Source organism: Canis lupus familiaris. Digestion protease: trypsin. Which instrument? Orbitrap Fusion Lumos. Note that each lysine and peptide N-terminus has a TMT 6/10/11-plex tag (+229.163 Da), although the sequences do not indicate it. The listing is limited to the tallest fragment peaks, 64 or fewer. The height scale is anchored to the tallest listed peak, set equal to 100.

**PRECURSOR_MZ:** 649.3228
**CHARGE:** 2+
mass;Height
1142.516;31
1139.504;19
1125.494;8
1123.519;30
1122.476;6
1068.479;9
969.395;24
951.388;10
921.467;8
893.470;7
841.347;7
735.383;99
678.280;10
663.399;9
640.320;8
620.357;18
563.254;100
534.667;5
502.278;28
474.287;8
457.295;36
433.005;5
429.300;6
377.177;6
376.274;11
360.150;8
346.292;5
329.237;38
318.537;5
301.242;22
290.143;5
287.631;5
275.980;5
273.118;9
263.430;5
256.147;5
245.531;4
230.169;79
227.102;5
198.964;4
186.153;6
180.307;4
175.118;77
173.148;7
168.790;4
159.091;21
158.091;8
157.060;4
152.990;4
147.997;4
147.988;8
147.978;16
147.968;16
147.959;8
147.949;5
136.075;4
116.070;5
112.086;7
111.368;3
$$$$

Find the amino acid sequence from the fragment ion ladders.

Taking the precursor at m/z 649.3228 with its charge of 2+, we get a neutral mass of 1296.631 Da.

The y series is read from the C-terminus and starts from water plus a proton (19.018):
y1 175.118: +156.100 = R
y2 290.143: +115.025 = D
y3 377.177: +87.034 = S
y4 563.254: +186.077 = W
y5 678.280: +115.026 = D
y6 841.347: +163.067 = Y
y7 969.395: +128.048 = Q
The gap from the last y ion to the whole peptide (MH+) is 328.24, which corresponds to V with the terminal +229.16

b series, N-terminal end first, starting from the mass of a proton (1.007):
b1 329.237: +328.230 = V with the terminal +229.16
b2 457.295: +128.058 = Q
b3 620.357: +163.062 = Y
b4 735.383: +115.026 = D
b5 921.467: +186.084 = W
b7 1123.519: +202.052 = possibly D + S (order not shown)
Last b ion to whole peptide (MH+, less water): 156.11 = R

The peptide comes out as VQYDWSDR, calculated mass 1296.630 Da.

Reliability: very strong
Peak assignments: imm(R-NH3) 112.086, imm(Y) 136.075, y1-NH3 158.091, imm(W) 159.091, y1 175.118, cleaved tag 230.169, y2-NH3 273.118, y2 290.143, a1 301.242, b1 329.237, y3-NH3 360.150, y3 377.177, a2 429.300, b2 457.295, y4 563.254, b3 620.357, precursor-H2O^2 640.320, y5 678.280, b4 735.383, y6 841.347, a5 893.470, b5 921.467, y7-H2O 951.388, y7 969.395, b7 1123.519